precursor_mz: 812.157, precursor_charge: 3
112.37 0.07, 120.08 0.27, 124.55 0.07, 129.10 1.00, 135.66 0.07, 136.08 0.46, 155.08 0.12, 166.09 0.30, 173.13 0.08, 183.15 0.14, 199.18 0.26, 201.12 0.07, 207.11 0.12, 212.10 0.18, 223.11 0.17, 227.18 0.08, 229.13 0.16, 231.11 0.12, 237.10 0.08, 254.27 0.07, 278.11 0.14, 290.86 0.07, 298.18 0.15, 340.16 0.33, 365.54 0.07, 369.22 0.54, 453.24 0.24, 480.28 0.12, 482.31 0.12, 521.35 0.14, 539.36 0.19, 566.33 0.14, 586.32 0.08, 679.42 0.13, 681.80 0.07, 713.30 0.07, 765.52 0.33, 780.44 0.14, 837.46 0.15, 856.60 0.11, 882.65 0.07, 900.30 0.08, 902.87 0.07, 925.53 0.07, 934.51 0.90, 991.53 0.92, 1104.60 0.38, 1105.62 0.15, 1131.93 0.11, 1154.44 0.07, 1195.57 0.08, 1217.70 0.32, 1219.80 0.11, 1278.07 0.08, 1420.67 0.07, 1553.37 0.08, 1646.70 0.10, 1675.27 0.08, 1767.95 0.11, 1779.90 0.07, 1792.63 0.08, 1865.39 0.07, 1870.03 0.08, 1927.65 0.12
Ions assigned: {"y(3)": 369.22, "y(4)": 482.31, "y(7)": 780.44, "y(8)": 837.46, "y(9)": 934.51, "y(10)": 991.53, "y(12)": 1217.70, "b(2)": 227.18, "b(7)": 765.52, "a(2)": 199.18, "internal GPG": 212.10, "internal PLS": 298.18, "internal PNQ": 340.16, "internal IPNQ": 453.24, "internal PNQLL": 566.33, "internal PNQLLL": 679.42}
Assignment: LLKPLSIPNQLLLGPGPSNLPPR
Confidence: high
Could also be: none
Formula: C113H192N30O29; Monoisotopic mass: 2433.4472 Da; Share of listed intensity explained: 43%; Bonds covered: 9 of 22; Protein's organism: Homo sapiens

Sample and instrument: Origin (species): Homo sapiens. Recorded for this sample: clinical group: histologically normal; time: adult; material: liver; extract: basic reversed-phase peptide fractionation; method: basic reversed-phase fractionation, LTQ Orbitrap Elite; fraction: 20. The method of fragmentation was HCD.